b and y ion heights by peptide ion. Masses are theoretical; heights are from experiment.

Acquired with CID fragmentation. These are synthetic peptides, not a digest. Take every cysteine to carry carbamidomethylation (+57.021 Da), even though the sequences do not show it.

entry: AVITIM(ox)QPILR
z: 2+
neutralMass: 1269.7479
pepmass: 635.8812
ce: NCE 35
MZ: [550.828, 773.434, 498.340, 626.398, 987.566, 494.286, 886.518, 1096.643, 385.245, 288.203, 284.197, 443.763, 1100.650, 645.364, 387.221, 983.559, 401.287, 600.363, 870.475]
i: [100, 96, 55, 49, 37, 25, 23, 12, 11, 10, 7, 7, 6, 5, 4, 4, 2, 2, 1]
assignment: ["y9++", "y6", "y4", "y5", "y8", "y8++", "y7", "b10", "b4", "y2", "b3", "y7++", "y9", "b6", "y6++", "b9", "y3", "y10++", "b8"]

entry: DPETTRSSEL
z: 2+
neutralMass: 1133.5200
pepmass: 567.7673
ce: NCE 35
MZ: [502.220, 793.405, 692.357, 510.254, 1003.433, 874.390, 443.177, 342.130, 700.326, 544.225, 922.448, 435.209, 591.310, 787.358, 213.087, 261.145, 437.699, 461.727, 348.177, 394.183]
i: [100, 30, 29, 27, 26, 21, 19, 14, 14, 13, 12, 9, 8, 7, 5, 4, 4, 4, 3, 3]
assignment: ["b9++", "y7", "y6", "y9++", "b9", "b8", "b4", "b3", "b6", "b5", "y8", "y4", "y5", "b7", "b2", "y2", "b8++", "y8++", "y3", "b7++"]

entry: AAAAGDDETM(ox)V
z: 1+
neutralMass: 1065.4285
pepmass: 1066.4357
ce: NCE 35
MZ: [924.362, 949.357, 853.324, 802.321, 782.287, 701.274, 572.231, 366.169, 457.204, 610.239, 725.266, 495.212]
i: [100, 99, 91, 51, 40, 32, 13, 9, 6, 6, 6, 2]
assignment: ["y9", "b10", "y8", "b9", "y7", "b8", "b7", "y3", "b6", "y5", "y6", "y4"]

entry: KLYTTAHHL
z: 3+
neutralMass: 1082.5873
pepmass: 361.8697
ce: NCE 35
MZ: [477.257, 478.253, 406.220, 421.711, 239.132, 289.656, 269.161, 506.297, 578.305, 132.102, 203.614, 340.180, 607.345, 679.352]
i: [100, 89, 39, 22, 17, 17, 11, 11, 11, 6, 6, 6, 6, 6]
assignment: ["y4", "y8++", "y3", "y7++", "y4++", "y5++", "y2", "b4", "y5", "y1", "y3++", "y6++", "b5", "y6"]

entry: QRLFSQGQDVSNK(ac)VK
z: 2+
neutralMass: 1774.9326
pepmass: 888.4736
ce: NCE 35
MZ: [716.430, 1060.517, 815.421, 617.362, 765.887, 1159.585, 824.444, 1016.537, 1360.660, 760.410, 945.490, 1231.628, 1378.696, 1491.780, 416.287, 831.457, 817.432, 1246.617, 530.330, 545.319, 1530.766, 632.352, 1629.834, 285.167, 1144.596, 680.834, 580.296, 689.852, 959.516, 398.251, 473.249, 616.318, 623.812, 746.394]
i: [100, 90, 32, 30, 28, 28, 25, 20, 20, 19, 13, 13, 13, 13, 11, 11, 10, 10, 8, 8, 8, 6, 6, 5, 5, 3, 2, 2, 2, 1, 1, 1, 1, 1]
assignment: ["y6", "b9", "b14++", "y5", "b13++", "b10", "y14++", "y9", "b12", "b6", "b8", "y11", "y12", "y13", "y3", "y7", "b7", "b11", "y4", "b4", "b13", "b5", "b14", "b2", "y10", "b12++", "b10++", "y12++", "y8", "b3", "b8++", "y11++", "b11++", "y13++"]

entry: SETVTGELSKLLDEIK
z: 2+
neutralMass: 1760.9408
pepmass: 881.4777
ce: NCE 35
MZ: [1244.710, 1345.757, 1373.716, 773.440, 945.562, 1058.646, 730.435, 1502.758, 673.382, 858.529, 389.239, 1258.689, 1145.605, 1187.688, 617.350, 504.266, 722.917, 1615.843, 817.394, 622.858, 687.362, 1444.826, 260.197, 318.130, 751.883, 808.425, 1032.521, 704.310, 837.962, 516.764, 904.426, 518.246, 1545.873, 529.826, 573.306, 575.267]
i: [100, 98, 97, 93, 81, 69, 49, 49, 42, 39, 34, 34, 31, 31, 29, 27, 27, 25, 14, 12, 12, 12, 10, 10, 10, 10, 10, 8, 8, 7, 7, 5, 5, 3, 3, 2]
assignment: ["y11", "y12", "b13", "y14++", "y8", "y9", "y6", "b14", "y12++", "y7", "y3", "b12", "b11", "y10", "y5", "y4", "y13++", "b15", "b8", "y11++", "b13++", "y13", "y2", "b3", "b14++", "b15++", "b10", "b7", "y15++", "b10++", "b9", "b5", "y14", "y9++", "b11++", "b6"]